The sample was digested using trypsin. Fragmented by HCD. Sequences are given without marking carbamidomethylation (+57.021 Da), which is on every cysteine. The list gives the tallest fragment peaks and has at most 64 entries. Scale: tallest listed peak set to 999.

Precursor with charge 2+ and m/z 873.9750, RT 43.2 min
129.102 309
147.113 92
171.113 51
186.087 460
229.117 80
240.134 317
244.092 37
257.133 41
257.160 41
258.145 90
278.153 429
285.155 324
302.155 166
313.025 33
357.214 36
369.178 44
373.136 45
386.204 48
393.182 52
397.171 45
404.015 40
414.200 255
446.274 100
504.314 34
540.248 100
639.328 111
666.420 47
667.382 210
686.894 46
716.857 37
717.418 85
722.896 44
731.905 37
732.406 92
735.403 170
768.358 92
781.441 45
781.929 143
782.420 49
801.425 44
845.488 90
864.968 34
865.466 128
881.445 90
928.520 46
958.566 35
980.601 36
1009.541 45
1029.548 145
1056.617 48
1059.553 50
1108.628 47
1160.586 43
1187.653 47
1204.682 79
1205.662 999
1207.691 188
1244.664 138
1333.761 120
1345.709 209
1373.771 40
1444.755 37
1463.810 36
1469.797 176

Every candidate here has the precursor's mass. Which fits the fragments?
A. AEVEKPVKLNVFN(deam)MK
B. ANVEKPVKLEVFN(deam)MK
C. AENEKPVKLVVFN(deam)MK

B - ANVEKPVKLEVFN(deam)MK.

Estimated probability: 0.99
Annotation: 129.102 (y1-H2O) | 147.113 (y1) | 186.087 (b2) | 229.117 (int. VE) | 240.134 (int. EK-H2O) | 257.160 (a3) | 258.145 (int. EK) | 278.153 (y2) | 285.155 (b3) | 357.214 (int. VEK) | 386.204 (a4) | 393.182 (y3) | 397.171 (b4-NH3) | 414.200 (b4) | 540.248 (y4) | 666.420 (int. PVKLEV) | 667.382 (y11++) | 722.896 (y12-H2O++) | 731.905 (y12++) | 735.403 (b13++) | 768.358 (y6) | 781.441 (y13++) | 864.968 (prec-H2O++) | 865.466 (prec-NH3++) | 881.445 (y7) | 1009.541 (y8) | 1108.628 (b10) | 1187.653 (y10-H2O) | 1205.662 (y10) | 1207.691 (b11) | 1333.761 (y11) | 1469.797 (b13)